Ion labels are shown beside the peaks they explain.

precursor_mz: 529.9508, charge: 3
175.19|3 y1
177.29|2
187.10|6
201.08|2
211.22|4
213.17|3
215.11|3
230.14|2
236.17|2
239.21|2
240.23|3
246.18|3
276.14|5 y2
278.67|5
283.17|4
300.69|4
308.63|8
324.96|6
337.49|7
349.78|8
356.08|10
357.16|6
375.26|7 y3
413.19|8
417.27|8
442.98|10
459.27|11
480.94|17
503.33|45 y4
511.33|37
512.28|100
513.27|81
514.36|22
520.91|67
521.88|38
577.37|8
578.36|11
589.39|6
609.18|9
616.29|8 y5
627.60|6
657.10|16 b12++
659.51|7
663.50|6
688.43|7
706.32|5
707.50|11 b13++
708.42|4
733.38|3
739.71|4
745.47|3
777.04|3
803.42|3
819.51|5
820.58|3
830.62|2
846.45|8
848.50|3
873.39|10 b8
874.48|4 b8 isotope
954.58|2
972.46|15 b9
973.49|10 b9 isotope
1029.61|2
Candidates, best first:
  PPSDFLTDVLQVTR 99%
PTMs: none
Formula: C71H114N18O23
Theoretical neutral mass: 1586.8304 Da
Measured neutral mass: 1586.831 Da
Peptide ends: one end was not made by the enzyme
Residues whose order the peaks leave open: P1-D8

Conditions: Sampled organism(s): Arabidopsis thaliana. The proteins had been digested by trypsin. Recorded on LTQ Orbitrap Velos. Low-resolution MS/MS; allow 0.5 m/z on fragment masses.